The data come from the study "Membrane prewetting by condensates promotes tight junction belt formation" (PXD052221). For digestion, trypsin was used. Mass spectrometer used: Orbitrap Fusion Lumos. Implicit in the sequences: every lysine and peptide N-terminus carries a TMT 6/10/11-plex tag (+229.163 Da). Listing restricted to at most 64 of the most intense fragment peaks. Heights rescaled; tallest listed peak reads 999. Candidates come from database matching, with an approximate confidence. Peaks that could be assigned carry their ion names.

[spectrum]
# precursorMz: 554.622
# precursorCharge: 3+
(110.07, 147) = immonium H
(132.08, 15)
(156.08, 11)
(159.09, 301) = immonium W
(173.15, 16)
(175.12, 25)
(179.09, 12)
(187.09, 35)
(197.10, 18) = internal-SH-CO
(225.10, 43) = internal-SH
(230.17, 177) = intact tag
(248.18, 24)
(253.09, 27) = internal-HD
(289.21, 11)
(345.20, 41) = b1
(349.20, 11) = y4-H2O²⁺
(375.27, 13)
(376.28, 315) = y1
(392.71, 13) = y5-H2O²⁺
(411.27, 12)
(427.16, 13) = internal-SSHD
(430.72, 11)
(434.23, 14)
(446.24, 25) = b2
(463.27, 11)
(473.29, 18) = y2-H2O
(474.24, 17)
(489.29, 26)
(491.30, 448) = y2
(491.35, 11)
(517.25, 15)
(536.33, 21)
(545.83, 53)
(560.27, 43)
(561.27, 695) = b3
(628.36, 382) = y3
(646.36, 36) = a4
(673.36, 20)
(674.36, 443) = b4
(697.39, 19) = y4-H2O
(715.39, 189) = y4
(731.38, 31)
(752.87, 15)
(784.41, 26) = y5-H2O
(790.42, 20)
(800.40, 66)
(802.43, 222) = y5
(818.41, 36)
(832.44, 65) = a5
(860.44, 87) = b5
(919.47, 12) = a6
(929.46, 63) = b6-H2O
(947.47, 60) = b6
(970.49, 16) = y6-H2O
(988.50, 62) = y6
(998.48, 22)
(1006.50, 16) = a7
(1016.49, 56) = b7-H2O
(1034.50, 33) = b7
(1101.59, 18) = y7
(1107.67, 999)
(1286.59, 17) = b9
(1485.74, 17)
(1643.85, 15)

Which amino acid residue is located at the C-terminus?
K (lysine).

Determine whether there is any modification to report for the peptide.
No.

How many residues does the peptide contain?
10 residues in total.

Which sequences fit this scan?
DTDLWSSHDK
Certainty: very high

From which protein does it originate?
Serine hydroxymethyltransferase (SHMT1, A0A8C0RW38), residues 11 to 20.

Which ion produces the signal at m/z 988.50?
Peak at m/z 988.50, assigned y6: the last 6 residues (WSSHDK), charge 1+.

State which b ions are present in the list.
b1, b2, b3, b4, b5, b6, b7 and b9.